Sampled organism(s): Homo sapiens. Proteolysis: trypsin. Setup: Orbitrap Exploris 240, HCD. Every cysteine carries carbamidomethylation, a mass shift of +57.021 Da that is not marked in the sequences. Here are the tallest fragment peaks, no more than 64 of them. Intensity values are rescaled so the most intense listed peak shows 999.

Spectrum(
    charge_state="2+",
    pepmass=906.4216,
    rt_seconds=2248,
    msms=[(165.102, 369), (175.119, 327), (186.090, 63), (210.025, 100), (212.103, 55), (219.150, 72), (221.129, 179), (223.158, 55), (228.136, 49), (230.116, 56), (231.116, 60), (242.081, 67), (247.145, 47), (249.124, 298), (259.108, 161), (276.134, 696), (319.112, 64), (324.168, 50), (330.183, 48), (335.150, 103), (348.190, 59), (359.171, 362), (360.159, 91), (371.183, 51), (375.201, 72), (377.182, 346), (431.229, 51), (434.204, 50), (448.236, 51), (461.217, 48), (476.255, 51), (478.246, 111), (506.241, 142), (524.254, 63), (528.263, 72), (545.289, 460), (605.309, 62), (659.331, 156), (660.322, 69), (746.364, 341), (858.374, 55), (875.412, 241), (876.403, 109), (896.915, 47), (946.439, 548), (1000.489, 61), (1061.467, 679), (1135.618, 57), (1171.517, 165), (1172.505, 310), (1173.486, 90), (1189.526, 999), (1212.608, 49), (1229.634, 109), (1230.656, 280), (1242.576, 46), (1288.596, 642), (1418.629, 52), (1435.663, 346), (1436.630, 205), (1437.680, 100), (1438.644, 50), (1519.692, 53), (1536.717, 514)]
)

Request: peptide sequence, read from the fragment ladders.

Precursor at m/z 906.4216 and 2+, hence neutral mass 1810.829 Da.

y ions read from the C-terminal end; the starting point is water plus a proton (19.018):
y1 175.119: +156.101 = R
y2 335.150: +160.031 = C(+57.02)
y3 448.236: +113.086 = L/I
y4 545.289: +97.053 = P
y5 659.331: +114.042 = N
y6 746.364: +87.033 = S
y7 875.412: +129.048 = E
y8 946.439: +71.027 = A
y9 1061.467: +115.028 = D
y10 1189.526: +128.059 = Q
y11 1288.596: +99.070 = V
y12 1435.663: +147.067 = F
y13 1536.717: +101.054 = T
Whole peptide (MH+) minus the last y ion: 275.12 = perhaps F + Q, or K + M(+15.99) (order unknown)

b ions: N-terminus first, starting mass one proton (1.007):
b2 276.134: +275.127 = perhaps F + Q, or K + M(+15.99) (order unknown)
b3 377.182: +101.048 = T
b4 524.254: +147.072 = F

Together the steps give <gap 275.127>TFVQDAESNPLCR, with each open stretch written as its mass. I and L are not distinguished.

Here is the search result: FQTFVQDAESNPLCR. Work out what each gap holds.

The gap of 275.127 is FQ, calculated 275.127.
Total: 1810.831 Da calculated, 1810.829 Da from the precursor.

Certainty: high
Peaks accounted for: 175.119: y1 | 335.150: y2 | 448.236: y3 | 545.289: y4 | 659.331: y5 | 746.364: y6 | 875.412: y7 | 946.439: y8 | 1061.467: y9 | 1189.526: y10 | 1288.596: y11 | 1435.663: y12 | 1536.717: y13 | 276.134: b2 | 377.182: b3 | 524.254: b4 | 528.263: y4-NH3 | 858.374: y7-NH3 | 1171.517: y10-H2O | 1172.505: y10-NH3 | 1418.629: y12-NH3 | 1519.692: y13-NH3 | 259.108: b2-NH3 | 359.171: b3-H2O | 360.159: b3-NH3 | 506.241: b4-H2O | 605.309: b5-H2O | 212.103: internal NP | 219.150: internal FV-CO | 221.129: internal TF-CO | 228.136: internal VQ | 230.116: internal QT | 247.145: internal FV | 249.124: internal TF | 330.183: internal TFV-H2O | 348.190: internal TFV | 375.201: internal FVQ